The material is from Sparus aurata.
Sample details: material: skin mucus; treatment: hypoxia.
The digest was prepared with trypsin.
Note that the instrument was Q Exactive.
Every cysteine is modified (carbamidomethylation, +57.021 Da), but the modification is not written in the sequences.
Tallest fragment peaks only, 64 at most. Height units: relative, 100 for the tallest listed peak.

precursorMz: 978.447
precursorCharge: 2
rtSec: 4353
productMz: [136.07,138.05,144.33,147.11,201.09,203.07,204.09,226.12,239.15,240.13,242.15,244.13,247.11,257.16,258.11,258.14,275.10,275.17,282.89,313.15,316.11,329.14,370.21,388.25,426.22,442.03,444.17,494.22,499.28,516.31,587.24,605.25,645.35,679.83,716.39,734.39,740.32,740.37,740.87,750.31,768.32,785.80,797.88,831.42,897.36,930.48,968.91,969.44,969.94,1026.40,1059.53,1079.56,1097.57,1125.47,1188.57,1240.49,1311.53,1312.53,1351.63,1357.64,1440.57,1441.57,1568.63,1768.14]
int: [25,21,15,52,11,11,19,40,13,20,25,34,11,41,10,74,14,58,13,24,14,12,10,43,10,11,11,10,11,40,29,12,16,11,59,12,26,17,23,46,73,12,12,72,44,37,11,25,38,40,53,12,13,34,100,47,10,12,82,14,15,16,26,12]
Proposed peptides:
  (pyro)-QYSDKYEEVDAEQLQK, secure, 99%
Chemical formula: C85H126N20O33
Monoisotopic mass: 1954.8796 Da
Explained intensity: 84%
Bonds covered: 14 of 15
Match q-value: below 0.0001
Measured neutral mass: 1954.879 Da
Labelled peaks: 147.11 (y_1), 275.17 (y_2), 388.25 (y_3), 516.31 (y_4), 645.35 (y_5), 716.39 (y_6), 831.42 (y_7), 930.48 (y_8), 1059.53 (y_9), 1188.57 (y_10), 1351.63 (y_11), 740.37 (y_12^2+), 797.88 (y_13^2+), 275.10 (b_2), 605.25 (b_5), 768.32 (b_6), 897.36 (b_7), 1026.40 (b_8), 1125.47 (b_9), 1240.49 (b_10), 1311.53 (b_11), 1440.57 (b_12), 1568.63 (b_13), 257.16 (y_2-H2O), 258.14 (y_2-NH3), 499.28 (y_4-NH3), 587.24 (b_5-H2O), 750.31 (b_6-H2O), 247.11 (a_2), 740.32 (a_6), 969.44 (precursor-H2O^2+), 969.94 (precursor-NH3^2+), 201.09 (internal AE), 203.07 (internal SD), 242.15 (internal QL), 244.13 (internal DK), 258.11 (internal EQ), 316.11 (internal DAE), 329.14 (internal AEQ), 370.21 (internal QLQ), 444.17 (internal DAEQ), 494.22 (internal YSDK), 136.07 (immonium Y), 740.87 (y_12^2+ iso1), 1312.53 (b_11 iso1), 1441.57 (b_12 iso1)